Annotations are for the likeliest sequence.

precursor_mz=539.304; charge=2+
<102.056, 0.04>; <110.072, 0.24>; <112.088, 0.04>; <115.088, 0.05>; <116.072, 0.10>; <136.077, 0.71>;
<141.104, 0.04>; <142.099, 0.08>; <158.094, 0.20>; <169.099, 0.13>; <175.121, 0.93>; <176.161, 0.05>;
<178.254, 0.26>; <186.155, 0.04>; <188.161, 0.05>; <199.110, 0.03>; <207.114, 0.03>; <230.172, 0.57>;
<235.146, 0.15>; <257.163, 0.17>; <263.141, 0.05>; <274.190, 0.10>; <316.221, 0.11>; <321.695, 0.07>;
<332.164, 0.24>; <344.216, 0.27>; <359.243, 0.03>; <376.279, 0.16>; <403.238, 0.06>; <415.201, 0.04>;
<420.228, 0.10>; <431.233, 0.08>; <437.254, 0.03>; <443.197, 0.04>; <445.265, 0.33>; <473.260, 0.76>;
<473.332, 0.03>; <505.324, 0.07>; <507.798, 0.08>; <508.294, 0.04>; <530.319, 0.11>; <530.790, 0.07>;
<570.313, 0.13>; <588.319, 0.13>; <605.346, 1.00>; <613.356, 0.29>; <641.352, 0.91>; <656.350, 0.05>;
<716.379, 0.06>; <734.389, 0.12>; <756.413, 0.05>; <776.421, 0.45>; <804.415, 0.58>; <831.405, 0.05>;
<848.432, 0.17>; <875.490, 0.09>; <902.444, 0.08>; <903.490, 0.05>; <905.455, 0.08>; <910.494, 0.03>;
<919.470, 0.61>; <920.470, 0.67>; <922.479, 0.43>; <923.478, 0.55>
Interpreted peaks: 605.35 (y5+) | 175.12 (y1+) | 641.35 (b4+) | 473.26 (b2+) | 136.08 (imm. Y) | 804.42 (b5+) | 230.17 (cleaved tag) | 776.42 (a5+) | 445.27 (a2+) | 613.36 (a4+) | 344.22 (b1+) | 332.16 (PAY internal) | 158.09 (y1-NH3+) | 257.16 (y2-NH3+) | 235.15 (YV-CO internal) | 570.31 (b3+) | 588.32 (y5-NH3+) | 169.10 (PA internal) | 734.39 (y6+) | 316.22 (a1+) | 274.19 (y2+) | 420.23 (y3-NH3+) | 875.49 (a6+) | 431.23 (PAYV internal) | 530.79 (prec-NH3++) | 716.38 (y6-H2O+) | 263.14 (YV internal) | 903.49 (b6+) | 141.10 (PA-CO internal) | 112.09 (imm. R-NH3) | 508.29 (y4+) | 102.06 (imm. E) | 437.25 (y3+)
Top candidate: (+229.16)-NEPAYVR (prob. 0.99)
Modifications: a TMT 6/10/11-plex tag on the N-terminus
Elemental formula: C45[13C]4H77N12[15N]O14
Monoisotopic mass: 1076.5817 Da
Intensity explained: 67%
Bonds covered: 6 of 6
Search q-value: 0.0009
From protein: Hydrolase, TatD family (Dhaf_0068, B8FY32)
Taxon: Desulfitobacterium hafniense

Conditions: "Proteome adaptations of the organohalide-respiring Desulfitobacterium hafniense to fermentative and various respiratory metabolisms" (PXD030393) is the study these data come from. Biological source: Desulfitobacterium hafniense DCB-2. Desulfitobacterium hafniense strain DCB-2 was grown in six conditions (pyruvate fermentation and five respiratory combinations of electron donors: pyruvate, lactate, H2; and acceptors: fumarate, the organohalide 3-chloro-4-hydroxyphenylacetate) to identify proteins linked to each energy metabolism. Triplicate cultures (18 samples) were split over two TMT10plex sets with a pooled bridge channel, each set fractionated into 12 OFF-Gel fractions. Sample details: strain: DCB-2; material: cells; extract: OFF-Gel peptide fraction; fraction: 05. Proteins were subjected to digestion with trypsin. Spectra from Orbitrap Fusion Lumos, fragmentation method HCD.